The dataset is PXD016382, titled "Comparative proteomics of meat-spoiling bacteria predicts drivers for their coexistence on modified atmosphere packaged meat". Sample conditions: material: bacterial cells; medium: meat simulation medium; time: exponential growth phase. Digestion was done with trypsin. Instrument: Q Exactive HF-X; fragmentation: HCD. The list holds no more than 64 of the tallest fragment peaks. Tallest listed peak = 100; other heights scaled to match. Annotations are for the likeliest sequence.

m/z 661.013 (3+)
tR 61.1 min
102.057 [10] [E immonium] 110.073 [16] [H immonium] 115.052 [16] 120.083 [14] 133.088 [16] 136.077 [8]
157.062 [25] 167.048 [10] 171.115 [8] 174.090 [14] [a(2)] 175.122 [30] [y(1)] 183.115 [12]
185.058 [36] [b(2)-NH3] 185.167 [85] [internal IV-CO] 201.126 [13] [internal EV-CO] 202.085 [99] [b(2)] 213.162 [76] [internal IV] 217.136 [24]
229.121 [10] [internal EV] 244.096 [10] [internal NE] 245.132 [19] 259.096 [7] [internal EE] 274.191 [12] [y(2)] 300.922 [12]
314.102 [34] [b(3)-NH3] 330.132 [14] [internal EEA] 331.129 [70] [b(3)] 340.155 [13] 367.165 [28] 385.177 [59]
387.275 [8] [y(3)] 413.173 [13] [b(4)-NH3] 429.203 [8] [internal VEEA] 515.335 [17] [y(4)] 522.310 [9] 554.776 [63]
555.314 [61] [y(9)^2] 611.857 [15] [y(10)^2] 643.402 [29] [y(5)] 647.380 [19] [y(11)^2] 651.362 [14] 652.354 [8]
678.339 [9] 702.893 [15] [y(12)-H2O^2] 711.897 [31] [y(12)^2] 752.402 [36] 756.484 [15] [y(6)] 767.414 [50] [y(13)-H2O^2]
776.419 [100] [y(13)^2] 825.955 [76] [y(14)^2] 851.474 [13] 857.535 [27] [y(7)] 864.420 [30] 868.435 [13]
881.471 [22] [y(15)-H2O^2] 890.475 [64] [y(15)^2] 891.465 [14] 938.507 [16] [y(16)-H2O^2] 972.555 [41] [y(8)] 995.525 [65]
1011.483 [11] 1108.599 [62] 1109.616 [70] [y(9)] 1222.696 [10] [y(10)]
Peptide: SNEVEEALHDTLQQIVR
Estimated confidence: confident
Alternatives: n/a
Modified residues: none; Molecular formula: C83H137N25O31; Cleavages seen: 15 of 16; Protein's organism: Leuconostoc gelidum; Measured neutral mass: 1980.017 Da; Peptide ends: one end was not made by the enzyme; Order taken from the database: S1-N2